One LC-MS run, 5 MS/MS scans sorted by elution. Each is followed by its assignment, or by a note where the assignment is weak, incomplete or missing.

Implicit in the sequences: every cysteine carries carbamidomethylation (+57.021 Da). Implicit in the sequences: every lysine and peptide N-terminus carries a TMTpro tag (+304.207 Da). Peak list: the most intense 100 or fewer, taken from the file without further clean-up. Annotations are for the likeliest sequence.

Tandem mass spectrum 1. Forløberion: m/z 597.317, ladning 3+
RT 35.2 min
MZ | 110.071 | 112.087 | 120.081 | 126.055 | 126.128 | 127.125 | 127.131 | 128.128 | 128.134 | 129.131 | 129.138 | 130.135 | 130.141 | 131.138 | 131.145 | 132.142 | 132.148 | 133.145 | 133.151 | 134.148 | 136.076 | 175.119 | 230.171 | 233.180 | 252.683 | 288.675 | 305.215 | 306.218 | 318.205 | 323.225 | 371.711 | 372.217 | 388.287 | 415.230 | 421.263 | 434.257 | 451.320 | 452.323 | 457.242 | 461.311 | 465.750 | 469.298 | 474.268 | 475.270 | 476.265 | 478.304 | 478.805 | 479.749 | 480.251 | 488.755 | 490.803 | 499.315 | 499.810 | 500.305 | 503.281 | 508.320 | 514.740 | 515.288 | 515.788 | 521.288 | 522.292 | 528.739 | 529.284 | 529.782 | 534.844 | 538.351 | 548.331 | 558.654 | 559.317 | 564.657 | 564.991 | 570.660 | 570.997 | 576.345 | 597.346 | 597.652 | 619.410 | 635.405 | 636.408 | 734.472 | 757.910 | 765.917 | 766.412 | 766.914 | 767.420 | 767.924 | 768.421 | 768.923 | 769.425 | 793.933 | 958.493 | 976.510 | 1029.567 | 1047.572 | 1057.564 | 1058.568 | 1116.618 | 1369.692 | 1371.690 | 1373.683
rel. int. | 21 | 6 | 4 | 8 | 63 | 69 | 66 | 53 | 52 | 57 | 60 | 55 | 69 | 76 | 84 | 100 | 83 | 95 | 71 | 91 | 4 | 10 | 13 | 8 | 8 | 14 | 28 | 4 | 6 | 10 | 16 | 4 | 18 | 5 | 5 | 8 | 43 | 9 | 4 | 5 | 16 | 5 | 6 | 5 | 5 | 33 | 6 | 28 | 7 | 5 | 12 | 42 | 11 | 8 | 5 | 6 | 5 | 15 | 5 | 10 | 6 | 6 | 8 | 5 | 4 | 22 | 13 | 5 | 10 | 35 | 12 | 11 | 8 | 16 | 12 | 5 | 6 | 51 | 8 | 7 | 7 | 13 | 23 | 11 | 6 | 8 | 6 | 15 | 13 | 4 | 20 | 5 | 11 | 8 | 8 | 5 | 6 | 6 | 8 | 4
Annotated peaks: R-NH3 immonium = 112.09; reporter ion = 126.13; reporter ion = 127.13; reporter ion = 127.13; reporter ion = 128.13; reporter ion = 128.13; reporter ion = 129.13; reporter ion = 129.14; reporter ion = 130.14; reporter ion = 130.14; reporter ion = 131.14; reporter ion = 131.15; reporter ion = 132.14; reporter ion = 132.15; reporter ion = 133.15; reporter ion = 133.15; reporter ion = 134.15; b2^2 = 288.68; intact tag = 305.22; intact tag 13C = 306.22; y3^2 = 318.21; b4-H3PO4^2 = 371.71; b5-H3PO4^2 = 415.23; y1 = 451.32; y1 13C = 452.32; b1 = 461.31; b6-H3PO4^2 = 479.75; b6-H3PO4^2 13C = 480.25; b6^2 = 528.74; b7-H3PO4^2 = 529.28; b7-H3PO4^2 13C = 529.78; y2 = 538.35; b2-NH3 = 559.32; precursor-H3PO4^3 = 564.66; precursor-H3PO4^3 13C = 564.99; b2 = 576.35; y3 = 635.41; y3 13C = 636.41; y4 = 734.47; b6-H3PO4 = 958.49; b7-H3PO4 = 1057.56; b7-H3PO4 13C = 1058.57; y8-H3PO4 = 1116.62
Possible sequences: {"RDPS(ph)SEVPSK": "95%"}

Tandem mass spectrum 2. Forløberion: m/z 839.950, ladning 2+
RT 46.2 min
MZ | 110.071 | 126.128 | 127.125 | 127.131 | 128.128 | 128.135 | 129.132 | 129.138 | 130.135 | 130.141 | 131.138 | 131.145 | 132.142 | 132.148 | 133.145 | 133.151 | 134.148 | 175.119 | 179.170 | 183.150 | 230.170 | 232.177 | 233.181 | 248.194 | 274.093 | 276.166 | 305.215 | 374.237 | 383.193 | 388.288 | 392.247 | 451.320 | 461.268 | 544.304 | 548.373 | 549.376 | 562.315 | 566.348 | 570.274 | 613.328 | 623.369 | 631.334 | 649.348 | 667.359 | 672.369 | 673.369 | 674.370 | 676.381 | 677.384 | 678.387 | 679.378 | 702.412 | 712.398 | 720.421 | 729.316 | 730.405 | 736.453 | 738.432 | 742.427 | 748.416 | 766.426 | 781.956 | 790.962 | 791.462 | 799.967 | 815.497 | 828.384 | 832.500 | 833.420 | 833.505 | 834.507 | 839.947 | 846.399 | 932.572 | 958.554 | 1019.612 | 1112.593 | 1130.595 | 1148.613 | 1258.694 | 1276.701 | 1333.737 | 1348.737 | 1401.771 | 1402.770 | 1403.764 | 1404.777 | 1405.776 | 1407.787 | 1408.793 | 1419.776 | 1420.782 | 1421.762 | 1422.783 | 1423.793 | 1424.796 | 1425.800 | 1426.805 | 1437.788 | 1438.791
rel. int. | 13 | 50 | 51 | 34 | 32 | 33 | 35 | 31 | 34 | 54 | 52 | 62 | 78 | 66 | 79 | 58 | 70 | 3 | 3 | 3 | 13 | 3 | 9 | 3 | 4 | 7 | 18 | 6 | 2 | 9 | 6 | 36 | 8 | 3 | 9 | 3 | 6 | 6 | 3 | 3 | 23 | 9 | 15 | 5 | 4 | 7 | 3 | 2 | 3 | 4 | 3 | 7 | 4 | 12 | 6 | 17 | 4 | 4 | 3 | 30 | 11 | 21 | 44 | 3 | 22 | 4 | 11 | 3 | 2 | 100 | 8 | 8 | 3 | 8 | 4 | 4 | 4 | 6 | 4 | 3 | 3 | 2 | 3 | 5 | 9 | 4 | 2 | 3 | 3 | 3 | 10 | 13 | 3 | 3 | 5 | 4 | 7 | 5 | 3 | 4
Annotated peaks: reporter ion = 126.13; reporter ion = 127.13; reporter ion = 127.13; reporter ion = 128.13; reporter ion = 128.14; reporter ion = 129.13; reporter ion = 129.14; reporter ion = 130.14; reporter ion = 130.14; reporter ion = 131.14; reporter ion = 131.15; reporter ion = 132.14; reporter ion = 132.15; reporter ion = 133.15; reporter ion = 133.15; reporter ion = 134.15; intact tag = 305.22; int PLGD = 383.19; b1 = 392.25; y1 = 451.32; b2-H3PO4 = 461.27; b3-H3PO4 = 562.32; y2 = 566.35; y3 = 623.37; b4-H3PO4 = 649.35; b4-H2O = 729.32; y4 = 736.45; b5-H3PO4 = 748.42; precursor-H3PO4^2 = 790.96; precursor-H3PO4^2 13C = 791.46; y5-H2O = 815.50; b5-H2O = 828.38; y5 = 833.51; y5 13C = 834.51; precursor^2 = 839.95; b5 = 846.40; y6 = 932.57; b7-H3PO4 = 958.55; y7 = 1019.61; b9-H3PO4 = 1130.60
Possible sequences: {"SS(ph)TSVPLGDK": "90%", "S(ph)STSVPLGDK": "5%"}
The peaks do not settle the modification site.

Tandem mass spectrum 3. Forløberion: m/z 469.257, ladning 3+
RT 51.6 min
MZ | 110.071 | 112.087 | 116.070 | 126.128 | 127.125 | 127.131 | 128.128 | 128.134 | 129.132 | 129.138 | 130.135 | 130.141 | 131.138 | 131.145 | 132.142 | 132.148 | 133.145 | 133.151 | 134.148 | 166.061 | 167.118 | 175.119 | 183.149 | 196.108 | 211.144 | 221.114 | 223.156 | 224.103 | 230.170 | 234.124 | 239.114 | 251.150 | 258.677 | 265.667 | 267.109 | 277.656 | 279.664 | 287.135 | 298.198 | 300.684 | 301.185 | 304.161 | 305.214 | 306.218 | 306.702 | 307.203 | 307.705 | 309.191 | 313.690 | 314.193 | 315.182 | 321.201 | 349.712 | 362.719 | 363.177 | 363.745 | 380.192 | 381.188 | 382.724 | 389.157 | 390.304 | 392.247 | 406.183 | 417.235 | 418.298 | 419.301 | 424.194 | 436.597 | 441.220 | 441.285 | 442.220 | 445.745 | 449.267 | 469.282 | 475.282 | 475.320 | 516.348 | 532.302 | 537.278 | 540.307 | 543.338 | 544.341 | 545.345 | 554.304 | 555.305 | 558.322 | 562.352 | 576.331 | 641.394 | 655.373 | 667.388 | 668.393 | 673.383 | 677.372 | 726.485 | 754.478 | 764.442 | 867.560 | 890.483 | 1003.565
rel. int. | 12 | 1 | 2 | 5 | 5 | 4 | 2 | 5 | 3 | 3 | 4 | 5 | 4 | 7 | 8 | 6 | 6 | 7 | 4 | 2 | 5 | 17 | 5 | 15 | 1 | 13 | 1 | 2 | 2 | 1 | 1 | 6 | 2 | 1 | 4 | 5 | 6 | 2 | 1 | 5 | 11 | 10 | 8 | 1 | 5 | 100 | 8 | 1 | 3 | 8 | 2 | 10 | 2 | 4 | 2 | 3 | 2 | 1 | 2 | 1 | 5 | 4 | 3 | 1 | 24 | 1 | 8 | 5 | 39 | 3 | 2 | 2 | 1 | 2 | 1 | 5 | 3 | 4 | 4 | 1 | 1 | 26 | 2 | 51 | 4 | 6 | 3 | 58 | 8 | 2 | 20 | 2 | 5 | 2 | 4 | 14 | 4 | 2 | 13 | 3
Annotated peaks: H immonium = 110.07; R-NH3 immonium = 112.09; reporter ion = 126.13; reporter ion = 127.13; reporter ion = 127.13; reporter ion = 128.13; reporter ion = 128.13; reporter ion = 129.13; reporter ion = 129.14; reporter ion = 130.14; reporter ion = 130.14; reporter ion = 131.14; reporter ion = 131.15; reporter ion = 132.14; reporter ion = 132.15; reporter ion = 133.15; reporter ion = 133.15; reporter ion = 134.15; y1 = 175.12; int PL-CO = 183.15; int PL = 211.14; y3^2 = 221.11; int LH-CO = 223.16; int HE-CO = 239.11; int LH = 251.15; int HE = 267.11; y4^2 = 277.66; y2-NH3 = 287.14; y2 = 304.16; intact tag = 305.21; intact tag 13C = 306.22; int LHE = 380.19; y6^2 = 382.72; a1 = 390.30; y7-H3PO4^2 = 417.24; b1 = 418.30; b1 13C = 419.30; y3-NH3 = 424.19; precursor-H3PO4^3 = 436.60; y3 = 441.22; y3 13C = 442.22; y8-H3PO4^2 = 445.75; b2 = 475.32; y4-NH3 = 537.28; b3-H3PO4 = 544.34; b3-H3PO4 13C = 545.35; y4 = 554.30; y4 13C = 555.31; b4-H3PO4 = 641.39; y5 = 667.39; y5 13C = 668.39; b5-H3PO4 = 754.48; y6 = 764.44; b6-H3PO4 = 867.56; y8-H3PO4 = 890.48
Possible sequences: {"LGS(ph)PLLHER": "99%"}

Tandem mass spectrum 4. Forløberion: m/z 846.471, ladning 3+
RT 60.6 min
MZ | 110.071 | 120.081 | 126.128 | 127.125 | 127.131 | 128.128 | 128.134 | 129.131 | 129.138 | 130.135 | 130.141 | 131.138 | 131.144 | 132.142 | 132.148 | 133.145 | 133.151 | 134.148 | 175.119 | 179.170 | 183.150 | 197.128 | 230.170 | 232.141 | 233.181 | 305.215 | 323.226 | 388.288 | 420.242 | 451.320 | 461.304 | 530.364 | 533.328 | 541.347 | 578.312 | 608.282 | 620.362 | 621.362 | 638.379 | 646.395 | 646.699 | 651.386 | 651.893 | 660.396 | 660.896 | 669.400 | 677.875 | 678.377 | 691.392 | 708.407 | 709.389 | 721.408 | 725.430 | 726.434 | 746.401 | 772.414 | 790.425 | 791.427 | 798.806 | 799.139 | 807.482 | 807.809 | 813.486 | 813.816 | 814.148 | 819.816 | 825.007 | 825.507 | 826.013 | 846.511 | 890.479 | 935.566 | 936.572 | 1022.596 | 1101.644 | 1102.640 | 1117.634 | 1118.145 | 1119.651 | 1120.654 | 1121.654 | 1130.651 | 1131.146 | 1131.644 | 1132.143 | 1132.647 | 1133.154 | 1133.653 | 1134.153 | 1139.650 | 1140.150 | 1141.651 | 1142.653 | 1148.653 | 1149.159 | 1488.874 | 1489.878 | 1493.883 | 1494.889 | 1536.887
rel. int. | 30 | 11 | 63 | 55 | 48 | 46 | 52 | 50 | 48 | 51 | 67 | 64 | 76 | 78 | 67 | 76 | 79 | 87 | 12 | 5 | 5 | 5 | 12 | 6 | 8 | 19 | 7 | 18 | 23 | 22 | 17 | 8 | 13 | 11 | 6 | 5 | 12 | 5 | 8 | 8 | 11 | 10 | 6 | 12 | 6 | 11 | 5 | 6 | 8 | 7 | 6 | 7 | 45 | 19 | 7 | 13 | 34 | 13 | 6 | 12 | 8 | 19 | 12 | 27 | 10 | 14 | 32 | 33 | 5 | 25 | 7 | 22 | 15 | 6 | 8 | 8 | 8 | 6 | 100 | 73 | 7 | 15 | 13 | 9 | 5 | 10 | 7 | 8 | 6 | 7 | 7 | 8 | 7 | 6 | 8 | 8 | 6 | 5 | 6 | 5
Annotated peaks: reporter ion = 126.13; reporter ion = 127.13; reporter ion = 127.13; reporter ion = 128.13; reporter ion = 128.13; reporter ion = 129.13; reporter ion = 129.14; reporter ion = 130.14; reporter ion = 130.14; reporter ion = 131.14; reporter ion = 131.14; reporter ion = 132.14; reporter ion = 132.15; reporter ion = 133.15; reporter ion = 133.15; reporter ion = 134.15; y1 = 175.12; int PV = 197.13; y2 = 232.14; intact tag = 305.22; b1 = 420.24; int PK = 530.36; b2 = 533.33; y5 = 541.35; b3 = 620.36; b3 13C = 621.36; b7-H3PO4^2 = 660.40; b7-H3PO4^2 13C = 660.90; y7-NH3 = 708.41; b7^2 = 709.39; b4 = 721.41; y7 = 725.43; y7 13C = 726.43; b5-H3PO4 = 790.43; b5-H3PO4 13C = 791.43; precursor-H3PO4^3 = 813.49; precursor-H3PO4^3 13C = 813.82; precursor-H3PO4^3 13C2 = 814.15; y13^2 = 825.01; y13^2 13C = 825.51; y13^2 13C2 = 826.01; y9 = 935.57; y9 13C = 936.57; y10 = 1022.60; y11-H2O = 1101.64; y11-NH3 = 1102.64; y11 = 1119.65; y11 13C = 1120.65; y11 13C2 = 1121.65; b17-H3PO4^2 = 1132.65; b17-H3PO4^2 13C = 1133.15; b17-H3PO4^2 13C2 = 1133.65; b17-H3PO4^2 13C3 = 1134.15
Possible sequences: {"DLSTS(ph)PKPSPIPSPVLGR with an M+1 precursor": "99%"}

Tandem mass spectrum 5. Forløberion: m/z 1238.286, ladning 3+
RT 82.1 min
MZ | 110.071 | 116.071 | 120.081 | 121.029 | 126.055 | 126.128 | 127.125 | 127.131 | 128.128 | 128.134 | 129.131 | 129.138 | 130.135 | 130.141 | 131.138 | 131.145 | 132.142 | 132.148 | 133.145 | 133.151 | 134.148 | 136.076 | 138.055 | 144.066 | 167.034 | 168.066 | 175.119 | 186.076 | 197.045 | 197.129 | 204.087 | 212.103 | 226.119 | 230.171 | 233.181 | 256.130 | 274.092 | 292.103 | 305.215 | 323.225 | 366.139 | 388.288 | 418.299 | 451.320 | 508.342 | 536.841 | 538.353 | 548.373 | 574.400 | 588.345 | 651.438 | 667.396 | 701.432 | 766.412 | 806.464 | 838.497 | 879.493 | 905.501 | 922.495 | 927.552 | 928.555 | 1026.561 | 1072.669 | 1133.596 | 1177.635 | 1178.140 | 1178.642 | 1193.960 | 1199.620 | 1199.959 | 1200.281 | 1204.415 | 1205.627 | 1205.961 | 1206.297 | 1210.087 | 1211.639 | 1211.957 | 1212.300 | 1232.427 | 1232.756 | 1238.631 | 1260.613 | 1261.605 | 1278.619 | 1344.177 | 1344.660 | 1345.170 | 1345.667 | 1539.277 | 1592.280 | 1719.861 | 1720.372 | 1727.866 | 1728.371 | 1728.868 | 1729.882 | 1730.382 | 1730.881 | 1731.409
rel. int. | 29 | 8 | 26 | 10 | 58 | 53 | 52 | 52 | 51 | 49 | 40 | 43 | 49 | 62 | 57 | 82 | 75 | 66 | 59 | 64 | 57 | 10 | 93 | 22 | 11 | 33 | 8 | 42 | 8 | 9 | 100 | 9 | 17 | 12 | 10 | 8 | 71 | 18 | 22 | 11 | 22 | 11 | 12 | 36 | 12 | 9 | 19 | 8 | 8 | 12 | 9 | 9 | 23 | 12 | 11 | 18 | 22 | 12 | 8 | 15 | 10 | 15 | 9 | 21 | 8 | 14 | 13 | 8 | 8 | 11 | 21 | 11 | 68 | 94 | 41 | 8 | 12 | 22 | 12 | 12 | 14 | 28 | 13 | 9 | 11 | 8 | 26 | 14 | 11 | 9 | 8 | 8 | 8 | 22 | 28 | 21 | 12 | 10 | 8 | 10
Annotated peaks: F immonium = 120.08; reporter ion = 126.13; reporter ion = 127.13; reporter ion = 127.13; reporter ion = 128.13; reporter ion = 128.13; reporter ion = 129.13; reporter ion = 129.14; reporter ion = 130.14; reporter ion = 130.14; reporter ion = 131.14; reporter ion = 131.15; reporter ion = 132.14; reporter ion = 132.15; reporter ion = 133.15; reporter ion = 133.15; reporter ion = 134.15; intact tag = 305.22; b1 = 418.30; y1 = 451.32; y2 = 538.35; b2 = 574.40; y3 = 667.40; b5 = 905.50; y5 = 927.55; y5 13C = 928.56; y16-H3PO4^2 = 1026.56; b8-H2O = 1260.61; b8-H2O 13C = 1261.61; b8 = 1278.62; b22-H3PO4^2 = 1344.18
Possible sequences: {"IRSEDEEDLGNARPSAPS(ph)TLFDFLESK with an M+1 precursor": "30%", "IRSEDEEDLGNARPS(ph)APSTLFDFLESK with an M+1 precursor": "30%", "IRSEDEEDLGNARPSAPST(ph)LFDFLESK with an M+1 precursor": "15%", "IRSEDEEDLGN(deam)ARPS(ph)APSTLFDFLESK": "10%"}

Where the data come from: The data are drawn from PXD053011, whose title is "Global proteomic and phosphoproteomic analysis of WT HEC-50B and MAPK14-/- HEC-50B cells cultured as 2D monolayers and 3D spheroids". The sample analysed here came from Homo sapiens. The sample: strain: HEC-50B; material: cells; time: 12 days culture; extract: phosphopeptides (Fe-NTA enrichment); mixed conditions: wild type and MAPK14 knockout, 2D monolayer and 3D spheroid; fraction: 4. Digestion was done with trypsin. For these measurements the instrument was Orbitrap Exploris 480 and fragmentation was done by HCD.